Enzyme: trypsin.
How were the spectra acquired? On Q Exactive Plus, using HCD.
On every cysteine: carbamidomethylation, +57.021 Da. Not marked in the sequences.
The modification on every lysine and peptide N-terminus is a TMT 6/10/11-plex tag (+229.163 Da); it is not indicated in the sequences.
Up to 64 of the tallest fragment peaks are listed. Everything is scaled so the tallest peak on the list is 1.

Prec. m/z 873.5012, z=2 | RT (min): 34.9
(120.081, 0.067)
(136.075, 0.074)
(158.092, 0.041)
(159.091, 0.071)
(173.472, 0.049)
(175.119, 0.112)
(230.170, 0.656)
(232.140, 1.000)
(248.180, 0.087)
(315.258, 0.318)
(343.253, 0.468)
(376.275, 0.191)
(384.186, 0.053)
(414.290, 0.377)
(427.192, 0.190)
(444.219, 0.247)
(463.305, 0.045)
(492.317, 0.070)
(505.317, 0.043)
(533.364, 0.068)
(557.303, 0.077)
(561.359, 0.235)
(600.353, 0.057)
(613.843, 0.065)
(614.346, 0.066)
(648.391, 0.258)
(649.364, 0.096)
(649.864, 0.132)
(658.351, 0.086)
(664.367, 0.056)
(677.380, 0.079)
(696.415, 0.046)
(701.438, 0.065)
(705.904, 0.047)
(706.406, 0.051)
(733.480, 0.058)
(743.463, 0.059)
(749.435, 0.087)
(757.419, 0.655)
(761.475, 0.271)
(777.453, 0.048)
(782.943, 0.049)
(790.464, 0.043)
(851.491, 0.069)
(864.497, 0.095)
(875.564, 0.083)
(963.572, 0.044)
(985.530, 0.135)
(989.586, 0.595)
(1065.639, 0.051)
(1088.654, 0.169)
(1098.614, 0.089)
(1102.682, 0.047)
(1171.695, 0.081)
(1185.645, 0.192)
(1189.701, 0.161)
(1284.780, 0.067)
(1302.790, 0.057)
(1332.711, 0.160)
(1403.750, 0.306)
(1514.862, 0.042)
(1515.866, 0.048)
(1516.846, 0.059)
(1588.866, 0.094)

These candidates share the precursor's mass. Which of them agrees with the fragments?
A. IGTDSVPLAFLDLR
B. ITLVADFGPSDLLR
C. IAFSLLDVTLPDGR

C, which is IAFSLLDVTLPDGR.

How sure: 0.99
Marked peaks: y(2) 232.140; tag ion 230.170; y(7) 757.419; b(7) 989.586; b(1) 343.253; b(2) 414.290; a(1) 315.258; y(13) 1403.750; b(5) 761.475; b(4) 648.391; y(4) 444.219; b(3) 561.359; y(11) 1185.645; y(4)-NH3 427.192; b(8) 1088.654; b(9) 1189.701; y(12) 1332.711; y(9) 985.530; y(1) 175.119; p-H2O^2+ 864.497; y(10) 1098.614; y(6) 658.351; b(9)-H2O 1171.695; y(5) 557.303; a(3) 533.364; immonium F 120.081; b(10)-H2O 1284.780; b(5)-H2O 743.463; a(5) 733.480; b(10) 1302.790; b(12) isotope 1515.866; b(12) 1514.862; y(1)-NH3 158.092